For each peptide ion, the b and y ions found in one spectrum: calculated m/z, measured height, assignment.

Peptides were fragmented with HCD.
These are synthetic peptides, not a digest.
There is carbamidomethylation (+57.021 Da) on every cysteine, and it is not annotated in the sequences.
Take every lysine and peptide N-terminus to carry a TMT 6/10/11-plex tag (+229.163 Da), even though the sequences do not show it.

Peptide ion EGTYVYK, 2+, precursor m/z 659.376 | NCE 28
- 359.21=100 = b1
- 376.28=73 = y1
- 416.23=34 = b2
- 517.28=46 = b3
- 539.34=98 = y2
- 638.41=48 = y3
- 680.35=50 = b4
- 779.41=72 = b5
- 801.47=49 = y4
- 902.52=18 = y5
- 942.48=40 = b6
- 959.54=77 = y6

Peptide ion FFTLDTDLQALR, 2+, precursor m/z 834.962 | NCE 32
- 175.12=30 = y1
- 377.24=50 = b1
- 524.31=30 = b2
- 600.38=100 = y5
- 625.35=20 = b3
- 738.44=20 = b4
- 816.46=60 = y7
- 853.47=60 = b5
- 931.48=20 = y8
- 1044.57=10 = y9
- 1069.54=70 = b7
- 1145.62=20 = y10
- 1182.62=10 = b8
- 1292.68=40 = y11

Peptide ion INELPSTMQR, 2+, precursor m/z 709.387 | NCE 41
- 175.12=56 = y1
- 303.18=8 = y2
- 343.25=29 = b1
- 434.22=10 = y3
- 457.30=30 = b2
- 535.27=6 = y4
- 586.34=100 = b3
- 622.30=5 = y5
- 699.42=52 = b4
- 719.35=27 = y6
- 796.48=4 = b5
- 832.43=24 = y7
- 883.51=7 = b6
- 961.48=6 = y8
- 984.56=6 = b7
- 1075.52=19 = y9

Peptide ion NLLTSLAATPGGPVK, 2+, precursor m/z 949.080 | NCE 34
- 344.21=41 = b1
- 376.28=53 = y1
- 457.30=54 = b2
- 475.34=1 = y2
- 570.38=48 = b3
- 572.40=23 = y3
- 629.42=15 = y4
- 671.43=24 = b4
- 686.44=9 = y5
- 758.46=23 = b5
- 783.49=100 = y6
- 871.55=17 = b6
- 884.54=16 = y7
- 942.58=24 = b7
- 955.58=13 = y8
- 1013.62=17 = b8
- 1026.61=12 = y9
- 1114.67=15 = b9
- 1139.70=3 = y10
- 1226.73=4 = y11
- 1327.78=4 = y12
- 1440.86=1 = y13

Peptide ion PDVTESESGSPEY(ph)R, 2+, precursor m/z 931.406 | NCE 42
- 175.12=32 = y1
- 327.22=1 = b1
- 418.15=46 = y2
- 442.25=100 = b2
- 541.32=22 = b3
- 642.37=11 = b4
- 644.24=19 = y4
- 731.28=5 = y5
- 771.41=16 = b5
- 788.30=7 = y6
- 858.44=8 = b6
- 875.33=14 = y7
- 987.48=9 = b7
- 1074.52=5 = b8
- 1091.40=8 = y9
- 1131.54=5 = b9
- 1218.57=6 = b10
- 1220.45=2 = y10
- 1321.49=5 = y11
- 1420.56=6 = y12
- 1535.59=2 = y13

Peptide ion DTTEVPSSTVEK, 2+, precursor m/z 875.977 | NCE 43
- 345.20=50 = b1
- 376.28=47 = y1
- 446.24=24 = b2
- 505.32=24 = y2
- 547.29=32 = b3
- 676.34=100 = b4
- 705.43=5 = y4
- 775.40=25 = b5
- 792.47=5 = y5
- 879.50=5 = y6
- 976.55=24 = y7
- 1075.62=2 = y8

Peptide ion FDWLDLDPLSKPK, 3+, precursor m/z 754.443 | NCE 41
- 376.28=11 = y1
- 377.24=14 = b1
- 415.80=4 = y3^2+
- 459.31=15 = y4^2+
- 473.33=87 = y2
- 492.27=75 = b2
- 515.85=7 = y5^2+
- 564.38=100 = y6^2+
- 621.89=2 = y7^2+
- 678.34=26 = b3
- 735.95=1 = y9^2+
- 791.43=12 = b4
- 830.59=4 = y3
- 885.53=2 = y11^2+
- 895.00=2 = b11^2+
- 906.46=47 = b5
- 917.62=10 = y4
- 1019.54=6 = b6
- 1030.70=3 = y5
- 1127.76=11 = y6
- 1134.57=40 = b7
- 1242.78=2 = y7
- 1344.70=1 = b9

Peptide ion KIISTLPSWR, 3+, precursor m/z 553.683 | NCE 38
- 175.12=76 = y1
- 273.15=5 = y4^2+
- 294.22=61 = b1^2+
- 350.76=77 = b2^2+
- 361.20=9 = y2
- 407.30=49 = b3^2+
- 448.23=5 = y3
- 450.82=37 = b4^2+
- 501.34=96 = b5^2+
- 545.28=57 = y4
- 557.88=100 = b6^2+
- 587.43=10 = b1
- 606.41=4 = b7^2+
- 649.93=27 = b8^2+
- 658.37=11 = y5
- 700.51=4 = b2
- 742.97=10 = b9^2+
- 759.41=14 = y6
- 813.60=3 = b3
- 846.45=43 = y7
- 900.63=3 = b4
- 959.53=19 = y8
- 1001.68=5 = b5
- 1072.61=14 = y9
- 1114.76=4 = b6
- 1298.84=1 = b8

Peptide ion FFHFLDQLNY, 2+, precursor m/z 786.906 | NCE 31
- 182.08=2 = y1
- 296.12=7 = y2
- 377.24=5 = b1
- 409.21=2 = y3
- 461.26=15 = b5^2+
- 518.78=77 = b6^2+
- 524.31=12 = b2
- 582.81=100 = b7^2+
- 639.35=23 = b8^2+
- 661.37=40 = b3
- 696.37=17 = b9^2+
- 808.43=27 = b4
- 921.52=20 = b5
- 1036.55=31 = b6
- 1164.60=15 = b7
- 1277.69=5 = b8